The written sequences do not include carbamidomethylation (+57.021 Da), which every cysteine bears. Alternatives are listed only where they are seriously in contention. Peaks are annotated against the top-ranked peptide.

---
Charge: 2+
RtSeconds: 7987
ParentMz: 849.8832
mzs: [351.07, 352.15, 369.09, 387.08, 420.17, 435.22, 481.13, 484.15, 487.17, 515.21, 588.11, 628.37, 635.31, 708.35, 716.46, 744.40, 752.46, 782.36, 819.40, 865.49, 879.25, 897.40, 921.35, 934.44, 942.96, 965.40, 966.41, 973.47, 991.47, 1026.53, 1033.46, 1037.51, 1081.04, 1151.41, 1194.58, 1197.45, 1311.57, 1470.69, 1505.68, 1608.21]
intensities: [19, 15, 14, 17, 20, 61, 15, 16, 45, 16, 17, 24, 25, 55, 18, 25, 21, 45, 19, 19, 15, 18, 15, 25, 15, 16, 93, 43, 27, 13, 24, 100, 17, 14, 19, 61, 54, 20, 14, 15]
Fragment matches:
m/z 435.22: y3
m/z 708.35: y5
m/z 966.41: y7
m/z 1037.51: y8
m/z 1197.45: y9
m/z 1470.69: y12
m/z 387.08: b4
m/z 991.47: b9
m/z 1151.41: b10
m/z 819.40: y6-H2O
m/z 369.09: b4-H2O
m/z 484.15: b5-H2O
Best match: IDSADCAEECLFIR (very high, 99%)
Modified residues: only the fixed ones
Formula: C70H111N19O26S2
Matched intensity: 44%
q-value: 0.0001
Precursor neutral mass: 1697.752 Da
Stretches of unproven order: I1-D2, S3-A4, F12-R14

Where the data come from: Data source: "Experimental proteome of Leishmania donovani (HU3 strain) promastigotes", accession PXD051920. The sample analysed here came from Leishmania donovani. Mid-log promastigotes lysed in SDS/urea buffer; S-Trap trypsin digestion or short-run SDS-PAGE in-gel digestion with trypsin or chymotrypsin; C18 desalting; nanoLC (180 min gradient, C18) on LTQ-Orbitrap Velos Pro, top-20 DDA with dynamic exclusion. Sample details: strain: HU3; material: promastigote cells; time: mid-logarithmic growth phase; medium: RPMI with 10% fetal bovine serum and hemin. Protease: trypsin. Instrument = LTQ Orbitrap Velos. Fragment masses are of low resolution, good to about 0.5 m/z.